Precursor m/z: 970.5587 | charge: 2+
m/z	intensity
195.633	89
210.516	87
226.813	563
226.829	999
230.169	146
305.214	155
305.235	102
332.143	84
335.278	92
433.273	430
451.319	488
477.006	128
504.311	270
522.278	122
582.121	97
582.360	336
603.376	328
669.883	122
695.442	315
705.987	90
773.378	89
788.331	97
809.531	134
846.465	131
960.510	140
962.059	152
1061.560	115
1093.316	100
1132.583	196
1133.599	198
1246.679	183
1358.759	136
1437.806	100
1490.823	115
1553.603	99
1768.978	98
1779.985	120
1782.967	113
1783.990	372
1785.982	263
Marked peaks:
y1 +K(tmtpro)	451.32
y2 +M	582.36
y3 +L	695.44
b1 +(tmtpro)-Q	433.27
b2 +A	504.31
b3 +V	603.38
b5 +NE	846.47
b6 +N	960.51
b7 +T	1061.56
b8 +A	1132.58
b10 +LL	1358.76
y11-NH3	1490.82
precursor-NH3 2+	962.06
cleaved tag	305.21
Putative peptide: (tmtpro)-QAVNENTALLMK(tmtpro)
Posterior probability: 0.99
PTMs: a TMTpro tag on the N-terminus and a TMTpro tag on K12
Formula: C72[13C]14H148N18[15N]4O25S
Monoisotopic mass: 1939.1058 Da
Precursor mass error: -1.5 ppm
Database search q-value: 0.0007

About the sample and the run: Digestion enzyme: trypsin. Spectrometer: Orbitrap Fusion Lumos.